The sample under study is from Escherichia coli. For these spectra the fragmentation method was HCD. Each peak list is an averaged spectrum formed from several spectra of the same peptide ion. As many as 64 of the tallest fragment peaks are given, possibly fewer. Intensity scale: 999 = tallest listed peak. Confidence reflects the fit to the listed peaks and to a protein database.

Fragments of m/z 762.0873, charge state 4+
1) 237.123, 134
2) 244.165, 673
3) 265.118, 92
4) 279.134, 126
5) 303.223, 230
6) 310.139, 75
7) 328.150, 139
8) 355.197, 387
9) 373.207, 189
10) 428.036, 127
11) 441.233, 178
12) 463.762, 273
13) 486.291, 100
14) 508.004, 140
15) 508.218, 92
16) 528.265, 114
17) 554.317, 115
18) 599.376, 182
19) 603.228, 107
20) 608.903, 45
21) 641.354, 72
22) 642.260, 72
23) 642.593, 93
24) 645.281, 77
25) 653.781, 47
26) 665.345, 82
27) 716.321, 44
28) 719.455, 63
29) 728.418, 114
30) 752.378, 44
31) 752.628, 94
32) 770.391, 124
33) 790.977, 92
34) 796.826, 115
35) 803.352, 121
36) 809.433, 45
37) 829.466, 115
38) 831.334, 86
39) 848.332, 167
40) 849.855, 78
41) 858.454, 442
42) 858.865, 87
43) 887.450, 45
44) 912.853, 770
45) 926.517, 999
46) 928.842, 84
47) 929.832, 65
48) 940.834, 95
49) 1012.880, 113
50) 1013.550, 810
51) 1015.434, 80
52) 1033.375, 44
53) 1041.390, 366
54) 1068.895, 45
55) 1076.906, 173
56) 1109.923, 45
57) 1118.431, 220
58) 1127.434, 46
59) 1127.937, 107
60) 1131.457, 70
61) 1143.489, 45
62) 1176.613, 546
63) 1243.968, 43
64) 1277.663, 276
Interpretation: C(cam)KAPDQYGDNC(cam)EVCGATYSPTELIEPK
Estimated confidence: probable
Mods: carbamidomethylation on C1 and carbamidomethylation on C11
Formula: C128H197N33O47S3
Calculated mass: 3044.3202 Da
Matched intensity: 50%
Cleavages seen: 10 of 26
Order taken from the database: C1-A16, P26-K27
Identified fragments: 237.123 is int TY-CO, 244.165 is y2, 265.118 is int TY, 310.139 is int PTE-H2O, 328.150 is int PTE, 355.197 is y3-H2O, 373.207 is y3, 441.233 is int PTEL, 463.762 is y8²⁺, 486.291 is y4, 554.317 is int PTELI, 599.376 is y5, 728.418 is y6, 829.466 is y7, 926.517 is y8, 1013.550 is y9, 1131.457 is b10-H2O, 1176.613 is y10, 1277.663 is y11